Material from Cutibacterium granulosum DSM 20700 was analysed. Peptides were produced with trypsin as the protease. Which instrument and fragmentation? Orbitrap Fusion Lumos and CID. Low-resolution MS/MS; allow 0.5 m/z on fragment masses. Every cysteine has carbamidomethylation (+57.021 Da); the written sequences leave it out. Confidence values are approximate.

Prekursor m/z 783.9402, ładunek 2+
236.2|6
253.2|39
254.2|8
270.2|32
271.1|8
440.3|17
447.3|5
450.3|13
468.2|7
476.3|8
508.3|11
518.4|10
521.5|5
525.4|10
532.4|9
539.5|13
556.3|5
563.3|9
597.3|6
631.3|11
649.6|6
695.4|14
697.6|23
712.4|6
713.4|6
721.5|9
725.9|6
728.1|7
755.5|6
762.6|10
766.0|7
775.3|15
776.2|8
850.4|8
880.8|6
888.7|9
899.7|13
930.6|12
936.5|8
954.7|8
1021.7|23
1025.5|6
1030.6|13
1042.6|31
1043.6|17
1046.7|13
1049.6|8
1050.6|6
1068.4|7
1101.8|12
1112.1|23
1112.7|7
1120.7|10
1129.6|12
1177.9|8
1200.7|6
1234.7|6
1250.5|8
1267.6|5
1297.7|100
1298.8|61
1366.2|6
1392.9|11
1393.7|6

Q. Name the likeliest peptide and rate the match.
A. LRPASPGTGVIAGGSAR [near certain, 99%]

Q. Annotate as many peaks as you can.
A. 1297.7 y15; 1298.8 y15 M+1; 253.2 b2-NH3; 270.2 b2; 1042.6 y12; 1021.7 a11; 1043.6 y12 M+1; 1129.6 y13; 1392.9 b16; 631.3 y7; 508.3 b5-NH3; 762.6 b8-H2O; 525.4 b5; 1120.7 b12; 518.4 y6; 888.7 y10; 1049.6 b11; 936.5 b10; 1112.7 y13-NH3; 1234.7 b14; 713.4 y8-NH3; 649.6 y15^2+; 712.4 y8-H2O; 1025.5 y12-NH3; 1050.6 b11 M+1; 1200.7 y14; 447.3 y5

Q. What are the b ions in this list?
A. b2, b5, b10, b11, b12, b14 and b16.

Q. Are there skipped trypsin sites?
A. No, none.